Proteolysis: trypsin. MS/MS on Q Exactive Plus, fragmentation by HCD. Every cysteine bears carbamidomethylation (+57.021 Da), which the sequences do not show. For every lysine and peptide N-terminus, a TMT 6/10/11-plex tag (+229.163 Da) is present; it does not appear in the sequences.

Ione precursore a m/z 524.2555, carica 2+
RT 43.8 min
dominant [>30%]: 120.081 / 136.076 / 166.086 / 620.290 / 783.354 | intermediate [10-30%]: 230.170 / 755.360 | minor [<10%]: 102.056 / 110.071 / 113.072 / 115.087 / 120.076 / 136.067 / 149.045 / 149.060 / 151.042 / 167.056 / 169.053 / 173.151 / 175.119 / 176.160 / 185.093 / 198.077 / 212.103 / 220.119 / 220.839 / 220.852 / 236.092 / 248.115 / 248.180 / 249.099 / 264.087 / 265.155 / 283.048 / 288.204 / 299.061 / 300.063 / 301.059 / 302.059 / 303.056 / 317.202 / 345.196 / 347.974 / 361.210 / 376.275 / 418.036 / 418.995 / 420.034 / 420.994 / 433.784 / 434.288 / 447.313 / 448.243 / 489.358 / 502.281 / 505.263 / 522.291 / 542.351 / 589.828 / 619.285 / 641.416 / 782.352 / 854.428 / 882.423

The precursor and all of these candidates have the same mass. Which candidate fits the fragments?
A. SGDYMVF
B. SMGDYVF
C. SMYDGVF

Best fit: B

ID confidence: probable
Peak annotations:
- y1, 166.09
- y2, 265.16
- b1, 317.20
- b2, 448.24
- b3, 505.26
- b4, 620.29
- b5, 783.35
- b6, 882.42
- a5, 755.36
- a6, 854.43
- immonium F, 120.08
- immonium Y, 136.08
- tag ion, 230.17